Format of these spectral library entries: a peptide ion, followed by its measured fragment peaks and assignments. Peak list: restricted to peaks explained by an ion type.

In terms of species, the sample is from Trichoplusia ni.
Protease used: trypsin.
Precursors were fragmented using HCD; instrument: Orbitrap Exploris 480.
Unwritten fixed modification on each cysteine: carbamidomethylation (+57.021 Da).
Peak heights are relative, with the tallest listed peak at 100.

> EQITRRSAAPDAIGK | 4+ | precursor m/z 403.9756
129.102 62 y(1)-H2O+
130.086 26 y(1)-NH3+
141.102 9 int(AP-CO)
147.113 29 y(1)+
159.113 7 y(3)++
169.097 6 int(AP)
186.123 19 y(2)-H2O+
187.107 13 y(2)-NH3+
194.632 4 y(4)++
204.134 100 y(2)+
213.087 14 int(PD)
284.124 5 int(APD)
300.671 9 y(6)++
317.218 28 y(3)+
388.254 16 y(4)+
427.236 6 b(7)-H2O++
462.753 22 b(8)-H2O++
471.760 7 b(8)++
484.274 59 y(10)-H2O++
498.272 100 b(9)-H2O++
503.281 16 y(5)+
507.277 40 b(9)++
604.313 87 b(11)-H2O++
613.318 80 b(11)++
639.833 18 b(12)-H2O++
648.836 12 b(12)++
Chance of being right: 99%

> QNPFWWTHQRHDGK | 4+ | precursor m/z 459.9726
120.081 37 immonium F
129.102 23 y(1)-H2O+
130.086 9 y(1)-NH3+
147.113 13 y(1)+
159.092 100 immonium W
204.134 31 y(2)+
217.133 54 int(PF-CO)
225.098 26 b(2)-H2O+
226.082 26 b(2)-NH3+
243.108 17 b(2)+
245.128 23 int(PF)
306.161 7 int(FW-CO)
319.162 10 y(3)+
322.151 6 b(3)-H2O+
323.136 7 b(3)-NH3+
334.155 12 int(FW)
370.694 7 y(6)++
431.209 8 int(PFW)
439.222 31 y(7)++
456.222 7 y(4)+
469.219 14 b(4)-H2O+
481.231 9 y(8)-NH3++
489.746 48 y(8)++
532.259 13 y(12)+++
573.781 9 y(9)-H2O++
574.272 15 y(9)-NH3++
582.786 59 y(9)++
666.823 7 y(10)-H2O++
667.315 12 y(10)-NH3++
667.820 13 y(10)-NH3++ isotope
675.826 64 y(10)++
740.380 18 y(6)+
740.853 11 y(11)-NH3++
749.359 29 y(11)++
749.861 30 y(11)++ isotope
877.439 15 y(7)+
978.487 15 y(8)+
1164.567 7 y(9)+
Chance of being right: 99%